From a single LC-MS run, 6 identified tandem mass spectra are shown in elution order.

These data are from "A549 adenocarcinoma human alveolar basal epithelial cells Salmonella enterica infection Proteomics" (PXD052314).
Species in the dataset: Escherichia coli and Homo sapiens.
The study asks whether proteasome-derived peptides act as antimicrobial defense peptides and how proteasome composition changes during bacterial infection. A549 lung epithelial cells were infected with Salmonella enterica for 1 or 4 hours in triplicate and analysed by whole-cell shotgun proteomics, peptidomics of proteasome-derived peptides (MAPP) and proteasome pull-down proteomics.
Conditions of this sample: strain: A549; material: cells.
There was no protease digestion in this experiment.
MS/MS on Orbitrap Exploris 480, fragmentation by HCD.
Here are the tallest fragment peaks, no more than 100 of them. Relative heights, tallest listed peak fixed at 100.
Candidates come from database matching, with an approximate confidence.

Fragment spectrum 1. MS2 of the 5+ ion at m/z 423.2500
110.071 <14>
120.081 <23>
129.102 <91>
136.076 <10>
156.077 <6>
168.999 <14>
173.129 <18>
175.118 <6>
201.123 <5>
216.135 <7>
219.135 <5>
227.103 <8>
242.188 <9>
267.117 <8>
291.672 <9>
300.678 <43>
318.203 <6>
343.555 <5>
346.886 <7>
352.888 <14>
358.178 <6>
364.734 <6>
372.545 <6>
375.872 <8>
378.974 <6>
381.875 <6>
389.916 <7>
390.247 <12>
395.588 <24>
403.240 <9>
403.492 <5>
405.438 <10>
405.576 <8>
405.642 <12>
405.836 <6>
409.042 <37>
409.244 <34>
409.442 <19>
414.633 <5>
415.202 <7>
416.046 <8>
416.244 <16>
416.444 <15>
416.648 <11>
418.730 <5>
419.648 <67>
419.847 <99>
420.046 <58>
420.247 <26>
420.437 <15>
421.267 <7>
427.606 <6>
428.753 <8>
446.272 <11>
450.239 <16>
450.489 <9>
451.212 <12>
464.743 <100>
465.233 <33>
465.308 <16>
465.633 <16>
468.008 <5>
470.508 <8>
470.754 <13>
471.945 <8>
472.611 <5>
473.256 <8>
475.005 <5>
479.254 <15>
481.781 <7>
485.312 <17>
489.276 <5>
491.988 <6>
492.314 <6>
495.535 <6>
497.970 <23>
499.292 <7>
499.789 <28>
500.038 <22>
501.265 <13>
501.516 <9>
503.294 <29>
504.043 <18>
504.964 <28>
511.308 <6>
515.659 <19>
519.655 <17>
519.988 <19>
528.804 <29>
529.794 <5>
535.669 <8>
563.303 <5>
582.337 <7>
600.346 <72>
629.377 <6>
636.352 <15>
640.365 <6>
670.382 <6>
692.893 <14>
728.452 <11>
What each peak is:
- 446.272: y4
- 503.294: y5 +G
- 600.346: y6 +P
- 300.678: y6 2+
- 421.267: y8 2+ +LK
- 485.312: y9 2+ +K
- 352.888: y10 3+ +S
- 395.588: y11 3+ +K
- 464.743: b8 2+
- 381.875: b10 3+ +KS
- 636.352: b11 2+ +K
- 692.893: b12 2+ +L
- 504.964: b13 3+ +K
- 582.337: y6-H2O
- 291.672: y6-H2O 2+
- 563.303: b10-H2O 2+
- 129.102: a2
- 419.648: prec-H2O 5+
- 419.847: prec-NH3 5+
- 216.135: KS internal
- 242.188: KL internal
- 420.046: prec-NH3 5+ 13C
- 420.247: prec-NH3 5+ 13C2
Interpretation: VGCRRQLDKSKLKPGTRVA (90%)
Calculated mass: 2111.2110 Da | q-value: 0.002 | From protein: 26S proteasome regulatory subunit 10B (PSMC6, P62333) | Organism: Homo sapiens

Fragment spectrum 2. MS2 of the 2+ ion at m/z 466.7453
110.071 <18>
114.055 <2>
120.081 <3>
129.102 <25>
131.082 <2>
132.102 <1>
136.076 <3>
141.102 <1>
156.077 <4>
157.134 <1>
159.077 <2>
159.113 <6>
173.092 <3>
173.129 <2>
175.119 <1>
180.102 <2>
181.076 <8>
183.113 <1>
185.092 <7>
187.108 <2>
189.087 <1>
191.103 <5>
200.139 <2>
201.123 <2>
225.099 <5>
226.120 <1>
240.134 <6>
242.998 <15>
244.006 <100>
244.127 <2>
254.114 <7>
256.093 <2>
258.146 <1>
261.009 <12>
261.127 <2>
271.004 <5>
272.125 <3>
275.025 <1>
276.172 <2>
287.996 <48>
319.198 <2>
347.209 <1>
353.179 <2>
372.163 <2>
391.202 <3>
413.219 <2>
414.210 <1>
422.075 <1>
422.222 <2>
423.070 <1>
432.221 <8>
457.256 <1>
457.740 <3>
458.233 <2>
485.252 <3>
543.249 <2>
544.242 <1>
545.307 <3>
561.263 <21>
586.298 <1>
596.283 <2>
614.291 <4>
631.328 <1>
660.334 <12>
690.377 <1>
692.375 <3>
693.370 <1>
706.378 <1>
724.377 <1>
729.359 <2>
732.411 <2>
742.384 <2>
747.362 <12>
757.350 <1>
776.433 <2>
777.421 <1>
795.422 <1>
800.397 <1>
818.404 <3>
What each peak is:
- 191.103: y2 +TA
- 319.198: y3 +K
- 795.422: y7
- 225.099: b2 +HS
- 372.163: b3 +F
- 485.252: b4 +L
- 614.291: b5 +E
- 742.384: b6 +K
- 422.222: b7 2+ +T
- 173.092: y2-H2O
- 690.377: y6-H2O
- 777.421: y7-H2O
- 596.283: b5-H2O
- 724.377: b6-H2O
- 413.219: b7-H2O 2+
- 457.256: a4
- 586.298: a5
- 457.740: prec-H2O 2+
- 458.233: prec-NH3 2+
- 110.071: imm(H)
- 120.081: imm(F)
Interpretation: HSFLEKTA (90%)
Calculated mass: 931.4763 Da | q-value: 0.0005 | From protein: Rho guanine nucleotide exchange factor 1 (ARHGEF1, Q92888) | Organism: Homo sapiens

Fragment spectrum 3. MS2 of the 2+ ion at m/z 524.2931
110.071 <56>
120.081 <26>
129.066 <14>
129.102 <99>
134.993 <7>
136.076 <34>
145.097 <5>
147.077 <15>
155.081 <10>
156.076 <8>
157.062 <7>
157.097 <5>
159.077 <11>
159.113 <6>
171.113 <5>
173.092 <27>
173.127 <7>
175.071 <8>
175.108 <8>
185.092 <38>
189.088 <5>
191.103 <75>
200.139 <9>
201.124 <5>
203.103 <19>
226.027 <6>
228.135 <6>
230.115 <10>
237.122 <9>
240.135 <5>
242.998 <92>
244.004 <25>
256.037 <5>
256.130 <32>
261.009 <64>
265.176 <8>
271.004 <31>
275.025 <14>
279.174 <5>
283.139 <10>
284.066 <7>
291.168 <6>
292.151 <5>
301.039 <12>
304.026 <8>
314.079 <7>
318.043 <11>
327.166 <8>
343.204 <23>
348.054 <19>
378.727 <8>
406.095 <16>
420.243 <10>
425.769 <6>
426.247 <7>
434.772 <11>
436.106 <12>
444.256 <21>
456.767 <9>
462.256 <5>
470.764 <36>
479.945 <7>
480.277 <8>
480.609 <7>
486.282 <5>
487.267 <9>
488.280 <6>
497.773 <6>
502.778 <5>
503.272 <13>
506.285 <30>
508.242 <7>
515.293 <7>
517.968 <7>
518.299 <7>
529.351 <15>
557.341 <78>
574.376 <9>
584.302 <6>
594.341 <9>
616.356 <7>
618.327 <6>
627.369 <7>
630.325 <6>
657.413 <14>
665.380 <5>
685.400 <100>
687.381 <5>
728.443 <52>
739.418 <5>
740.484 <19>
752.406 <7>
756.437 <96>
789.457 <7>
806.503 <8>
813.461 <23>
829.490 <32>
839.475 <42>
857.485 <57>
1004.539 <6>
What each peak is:
- 191.103: y2 +TA
- 292.151: y3 +T
- 444.256: b4
- 557.341: b5 +I
- 279.174: b5 2+
- 685.400: b6 +Q
- 343.204: b6 2+
- 756.437: b7 +A
- 857.485: b8 +T
- 173.092: y2-H2O
- 426.247: b4-H2O
- 739.418: b7-NH3
- 839.475: b8-H2O
- 420.243: b8-H2O 2+
- 470.764: b9-H2O 2+
- 728.443: a7
- 829.490: a8
- 515.293: prec-H2O 2+
Interpretation: RISSIQATTA (99%)
Calculated mass: 1046.5720 Da | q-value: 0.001 | From protein: Transketolase (TKT, P29401) | Organism: Homo sapiens

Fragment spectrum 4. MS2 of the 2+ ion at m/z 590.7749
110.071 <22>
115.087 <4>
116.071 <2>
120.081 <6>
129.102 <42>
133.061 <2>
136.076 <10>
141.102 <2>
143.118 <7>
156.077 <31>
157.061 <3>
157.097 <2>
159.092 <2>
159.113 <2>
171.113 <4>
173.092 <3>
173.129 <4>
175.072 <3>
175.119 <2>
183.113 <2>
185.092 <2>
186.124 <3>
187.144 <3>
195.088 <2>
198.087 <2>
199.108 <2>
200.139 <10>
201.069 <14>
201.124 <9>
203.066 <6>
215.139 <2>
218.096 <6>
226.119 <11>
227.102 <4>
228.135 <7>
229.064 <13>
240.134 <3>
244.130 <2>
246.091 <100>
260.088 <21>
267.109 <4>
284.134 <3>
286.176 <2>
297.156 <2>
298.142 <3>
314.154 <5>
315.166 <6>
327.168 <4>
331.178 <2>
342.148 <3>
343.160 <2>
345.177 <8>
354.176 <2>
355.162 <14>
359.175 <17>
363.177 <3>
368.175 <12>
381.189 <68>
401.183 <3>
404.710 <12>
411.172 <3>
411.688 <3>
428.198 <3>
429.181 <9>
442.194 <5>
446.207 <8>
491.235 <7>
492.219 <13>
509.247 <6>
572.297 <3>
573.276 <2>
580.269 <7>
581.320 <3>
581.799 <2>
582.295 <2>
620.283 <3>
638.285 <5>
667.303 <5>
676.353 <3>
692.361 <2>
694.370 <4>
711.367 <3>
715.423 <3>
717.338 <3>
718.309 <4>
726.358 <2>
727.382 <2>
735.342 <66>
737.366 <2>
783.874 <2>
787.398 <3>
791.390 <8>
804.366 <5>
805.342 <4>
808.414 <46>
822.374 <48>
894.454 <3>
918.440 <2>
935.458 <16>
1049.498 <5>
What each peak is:
- 156.077: y1 +H
- 284.134: y2 +Q
- 381.189: y3 +P
- 509.247: y4 +Q
- 638.285: y5 +E
- 735.342: y6 +P
- 368.175: y6 2+
- 822.374: y7 +S
- 411.688: y7 2+
- 935.458: y8 +I
- 1049.498: y9 +N
- 246.091: b2 +MN
- 359.175: b3 +I
- 446.207: b4 +S
- 267.109: y2-NH3
- 363.177: y3-H2O
- 491.235: y4-H2O
- 492.219: y4-NH3
- 620.283: y5-H2O
- 717.338: y6-H2O
- 804.366: y7-H2O
- 805.342: y7-NH3
- 918.440: y8-NH3
- 229.064: b2-NH3
- 342.148: b3-NH3
- 428.198: b4-H2O
- 429.181: b4-NH3
- 218.096: a2
- 331.178: a3
- 157.097: SP-CO internal
- 173.129: IS-CO internal
- 183.113: IS-H2O internal
- 185.092: SP internal
- 199.108: PE-CO internal
- 200.139: NI-CO internal
- 201.124: IS internal
- 226.119: QP internal
- 227.102: PE internal
- 228.135: NI internal
- 297.156: NIS-H2O internal
- 315.166: NIS internal
- 354.176: QPQ internal
- 355.162: PEQ internal
- 442.194: SPEQ internal
- 580.269: PEQPQ internal
- 110.071: imm(H)
Interpretation: MNISPEQPQH (99%)
Calculated mass: 1179.5343 Da | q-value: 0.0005 | From protein: SEC23-interacting protein (SEC23IP, Q9Y6Y8) | Organism: Homo sapiens

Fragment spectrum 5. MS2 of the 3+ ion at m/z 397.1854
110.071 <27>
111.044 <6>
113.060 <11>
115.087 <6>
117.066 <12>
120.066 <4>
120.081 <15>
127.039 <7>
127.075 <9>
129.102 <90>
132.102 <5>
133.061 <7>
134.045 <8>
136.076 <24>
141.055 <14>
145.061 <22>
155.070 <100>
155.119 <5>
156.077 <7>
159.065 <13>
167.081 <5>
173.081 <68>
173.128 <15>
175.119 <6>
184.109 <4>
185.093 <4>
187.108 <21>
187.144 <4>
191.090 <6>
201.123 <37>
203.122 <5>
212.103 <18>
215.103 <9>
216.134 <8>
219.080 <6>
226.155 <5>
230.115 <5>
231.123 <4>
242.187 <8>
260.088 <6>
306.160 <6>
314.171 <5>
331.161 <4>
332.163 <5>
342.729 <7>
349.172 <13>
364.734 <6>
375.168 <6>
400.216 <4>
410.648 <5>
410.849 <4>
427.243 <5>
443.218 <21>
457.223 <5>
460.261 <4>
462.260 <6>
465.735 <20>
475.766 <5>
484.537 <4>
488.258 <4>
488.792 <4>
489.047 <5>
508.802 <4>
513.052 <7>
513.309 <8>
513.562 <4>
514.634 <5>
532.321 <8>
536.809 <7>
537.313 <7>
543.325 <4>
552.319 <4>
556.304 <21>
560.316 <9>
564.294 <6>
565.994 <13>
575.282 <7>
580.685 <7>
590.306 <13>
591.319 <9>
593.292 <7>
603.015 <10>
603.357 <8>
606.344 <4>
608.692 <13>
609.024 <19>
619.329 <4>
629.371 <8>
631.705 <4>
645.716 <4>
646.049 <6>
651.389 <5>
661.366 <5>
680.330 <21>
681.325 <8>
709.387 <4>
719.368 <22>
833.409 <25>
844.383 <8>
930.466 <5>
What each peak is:
- 306.160: y2 +RM
- 443.218: y3 +H
- 556.304: y4 +L
- 719.368: y5 +Y
- 833.409: y6 +N
- 930.466: y7 +P
- 465.735: y7 2+
- 145.061: b2 +SG
- 260.088: b3 +D
- 457.223: y7-NH3 2+
- 117.066: a2
- 110.071: imm(H)
- 136.076: imm(Y)
Interpretation: SGDPNYLHRM (99%)
Calculated mass: 1188.5346 Da | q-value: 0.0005 | From protein: Serine/threonine-protein phosphatase 2A 65 kDa regulatory subunit A alpha isoform (PPP2R1A, P30153) | Organism: Homo sapiens

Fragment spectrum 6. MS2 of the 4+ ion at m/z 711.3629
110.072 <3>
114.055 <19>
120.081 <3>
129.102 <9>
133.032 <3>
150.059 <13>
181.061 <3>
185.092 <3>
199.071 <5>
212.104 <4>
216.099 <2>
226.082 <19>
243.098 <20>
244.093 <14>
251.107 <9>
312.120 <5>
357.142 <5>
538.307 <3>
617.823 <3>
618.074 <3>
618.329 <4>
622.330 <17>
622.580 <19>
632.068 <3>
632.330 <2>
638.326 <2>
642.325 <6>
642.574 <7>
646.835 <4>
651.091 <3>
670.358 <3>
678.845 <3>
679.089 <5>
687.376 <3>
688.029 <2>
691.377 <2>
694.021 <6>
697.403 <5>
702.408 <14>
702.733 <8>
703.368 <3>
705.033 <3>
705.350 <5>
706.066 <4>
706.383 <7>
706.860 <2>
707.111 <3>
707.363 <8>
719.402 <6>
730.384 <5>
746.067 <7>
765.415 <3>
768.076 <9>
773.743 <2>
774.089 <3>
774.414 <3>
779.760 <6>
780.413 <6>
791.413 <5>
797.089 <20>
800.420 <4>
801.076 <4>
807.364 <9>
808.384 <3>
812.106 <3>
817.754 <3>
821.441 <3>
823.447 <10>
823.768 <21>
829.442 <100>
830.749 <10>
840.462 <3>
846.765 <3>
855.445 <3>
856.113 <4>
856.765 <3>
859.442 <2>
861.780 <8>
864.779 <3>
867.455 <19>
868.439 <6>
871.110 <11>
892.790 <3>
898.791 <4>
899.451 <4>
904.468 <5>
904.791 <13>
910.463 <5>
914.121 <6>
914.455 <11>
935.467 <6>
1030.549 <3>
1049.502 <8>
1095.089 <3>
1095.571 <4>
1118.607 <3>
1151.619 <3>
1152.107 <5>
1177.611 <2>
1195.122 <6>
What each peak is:
- 150.059: y1 +M
- 251.107: y2 +T
- 807.364: y7
- 935.467: y8 +K
- 1049.502: y9 +N
- 1177.611: y10 +K
- 1030.549: y17 2+
- 687.376: y17 3+
- 730.384: y18 3+ +E
- 1151.619: y19 2+ +L
- 768.076: y19 3+
- 1195.122: y20 2+ +S
- 797.089: y20 3+
- 829.442: y21 3+ +P
- 622.330: y21 4+
- 867.455: y22 3+ +N
- 910.463: y23 3+ +E
- 114.055: b1 +[Acetyl]-A
- 243.098: b2 +E
- 357.142: b3 +N
- 864.779: b22 3+
- 707.363: b12-H2O 2+
- 706.860: prec-H2O 4+
- 707.111: prec-NH3 4+
- 185.092: PS internal
- 212.104: NP internal
- 216.099: EN-CO internal
- 226.082: EN-H2O internal
- 244.093: EN internal
- 110.072: imm(H)
- 120.081: imm(F)
- 622.580: y21 4+ 13C
Interpretation: [Acetyl]-AENPSLENHRIKSFKNKGRDVETM (99%)
Calculated mass: 2841.4192 Da | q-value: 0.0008 | From protein: Importin subunit alpha-4 (KPNA3, O00505) | Organism: Homo sapiens